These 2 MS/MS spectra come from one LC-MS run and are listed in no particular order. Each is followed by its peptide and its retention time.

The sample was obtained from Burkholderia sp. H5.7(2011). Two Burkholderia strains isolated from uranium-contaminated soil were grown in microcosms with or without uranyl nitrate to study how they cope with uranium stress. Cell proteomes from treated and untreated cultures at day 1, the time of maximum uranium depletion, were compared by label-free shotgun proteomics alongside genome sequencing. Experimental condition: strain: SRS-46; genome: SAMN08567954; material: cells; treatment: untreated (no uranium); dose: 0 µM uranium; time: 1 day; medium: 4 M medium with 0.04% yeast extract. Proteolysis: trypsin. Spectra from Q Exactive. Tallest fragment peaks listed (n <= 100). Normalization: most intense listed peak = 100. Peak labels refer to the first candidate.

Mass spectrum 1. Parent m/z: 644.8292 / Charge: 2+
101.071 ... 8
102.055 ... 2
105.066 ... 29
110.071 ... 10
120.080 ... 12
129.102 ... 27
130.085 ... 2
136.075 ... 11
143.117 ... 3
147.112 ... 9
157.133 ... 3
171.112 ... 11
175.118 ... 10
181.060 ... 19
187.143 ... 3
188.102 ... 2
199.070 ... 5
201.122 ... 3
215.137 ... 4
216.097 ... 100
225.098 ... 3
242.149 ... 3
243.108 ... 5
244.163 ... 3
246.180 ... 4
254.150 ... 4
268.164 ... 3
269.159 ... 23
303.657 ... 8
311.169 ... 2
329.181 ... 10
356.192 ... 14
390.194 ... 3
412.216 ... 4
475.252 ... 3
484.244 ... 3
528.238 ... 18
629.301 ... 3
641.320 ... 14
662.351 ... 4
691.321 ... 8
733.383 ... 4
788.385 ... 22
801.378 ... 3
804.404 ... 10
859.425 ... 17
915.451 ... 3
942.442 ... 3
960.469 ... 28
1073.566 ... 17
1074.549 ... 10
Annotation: 269.16 [y2], 356.19 [y3], 528.24 [y4], 641.32 [y5], 788.39 [y6], 859.43 [y7], 960.47 [y8], 1073.57 [y9], 216.10 [b2], 329.18 [b3], 199.07 [b2-NH3], 311.17 [b3-H2O], 412.22 [b4-H2O], 484.24 [b5-NH3], 915.45 [b8-H2O], 188.10 [a2], 187.14 [int(LT-CO)], 215.14 [int(LT)], 225.10 [int(SH)], 242.15 [int(QL)], 101.07 [imm. Q], 110.07 [imm. H], 120.08 [imm. F]
Best match: SQLTAFLD[+57.0215]SHL - 90%
Retention time: 51.0 min

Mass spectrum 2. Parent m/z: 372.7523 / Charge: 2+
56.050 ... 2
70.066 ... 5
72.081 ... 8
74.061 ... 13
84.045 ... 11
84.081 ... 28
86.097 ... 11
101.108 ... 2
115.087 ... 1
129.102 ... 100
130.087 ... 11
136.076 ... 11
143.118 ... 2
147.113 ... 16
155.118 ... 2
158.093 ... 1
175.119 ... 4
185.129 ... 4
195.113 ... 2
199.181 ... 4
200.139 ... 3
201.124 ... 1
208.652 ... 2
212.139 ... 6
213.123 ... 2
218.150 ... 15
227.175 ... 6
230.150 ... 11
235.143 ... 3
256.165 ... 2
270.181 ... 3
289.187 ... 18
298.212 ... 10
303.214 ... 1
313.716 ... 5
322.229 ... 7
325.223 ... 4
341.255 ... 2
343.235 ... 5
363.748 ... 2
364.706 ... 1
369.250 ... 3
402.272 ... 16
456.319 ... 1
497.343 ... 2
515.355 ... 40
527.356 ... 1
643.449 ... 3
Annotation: 147.11 [y1], 218.15 [y2], 289.19 [y3], 402.27 [y4], 515.36 [y5], 643.45 [y6], 322.23 [y6++], 230.15 [b2], 343.24 [b3], 456.32 [b4], 527.36 [b5], 129.10 [y1-H2O], 130.09 [y1-NH3], 200.14 [y2-H2O], 201.12 [y2-NH3], 313.72 [y6-NH3++], 212.14 [b2-H2O], 213.12 [b2-NH3], 325.22 [b3-H2O], 74.06 [a1], 363.75 [parent-H2O++], 185.13 [int(LA)], 199.18 [int(IL-CO)], 227.18 [int(IL)], 256.17 [int(LAA)], 298.21 [int(ILA)], 369.25 [int(ILAA)], 84.08 [imm. K-NH3], 86.10 [imm. L/I], 101.11 [imm. K]
Best match: TKILAAK - 99%
Retention time: 18.3 min